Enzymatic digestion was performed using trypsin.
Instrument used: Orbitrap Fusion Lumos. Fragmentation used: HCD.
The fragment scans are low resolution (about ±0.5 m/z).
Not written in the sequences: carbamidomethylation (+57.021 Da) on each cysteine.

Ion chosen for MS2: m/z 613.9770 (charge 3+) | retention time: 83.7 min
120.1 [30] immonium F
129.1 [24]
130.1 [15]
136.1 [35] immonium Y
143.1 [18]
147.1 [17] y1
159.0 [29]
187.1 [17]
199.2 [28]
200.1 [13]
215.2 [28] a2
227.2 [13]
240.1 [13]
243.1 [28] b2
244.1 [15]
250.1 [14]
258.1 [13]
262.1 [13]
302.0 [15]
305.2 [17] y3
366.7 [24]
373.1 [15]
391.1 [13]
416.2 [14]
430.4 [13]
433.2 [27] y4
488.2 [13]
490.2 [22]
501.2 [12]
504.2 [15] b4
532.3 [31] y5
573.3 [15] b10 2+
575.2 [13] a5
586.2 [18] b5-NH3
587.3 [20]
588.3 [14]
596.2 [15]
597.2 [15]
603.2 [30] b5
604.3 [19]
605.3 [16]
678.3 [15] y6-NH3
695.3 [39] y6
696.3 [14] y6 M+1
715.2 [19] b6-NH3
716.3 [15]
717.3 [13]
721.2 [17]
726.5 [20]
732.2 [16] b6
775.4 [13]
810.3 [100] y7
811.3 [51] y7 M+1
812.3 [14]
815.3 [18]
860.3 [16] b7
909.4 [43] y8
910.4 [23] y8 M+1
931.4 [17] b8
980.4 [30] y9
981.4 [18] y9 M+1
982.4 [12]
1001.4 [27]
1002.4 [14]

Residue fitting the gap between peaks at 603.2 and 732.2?
A difference of 129.0 is observed; it matches glutamate (E), residue mass 129.0.

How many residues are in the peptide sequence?
Number of residues: 16.

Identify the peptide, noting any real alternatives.
#1 IEFNVEQAVDYVQSAK (99%)

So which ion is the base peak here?
The identity of the m/z 810.3 peak is y7: the last 7 residues (DYVQSAK), charge 1+.

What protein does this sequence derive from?
t-SNARE coiled-coil homology domain-containing protein (A0A913Y4M5), residues 241 to 256.

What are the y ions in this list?
y1, y3, y4, y5, y6, y7, y8 and y9.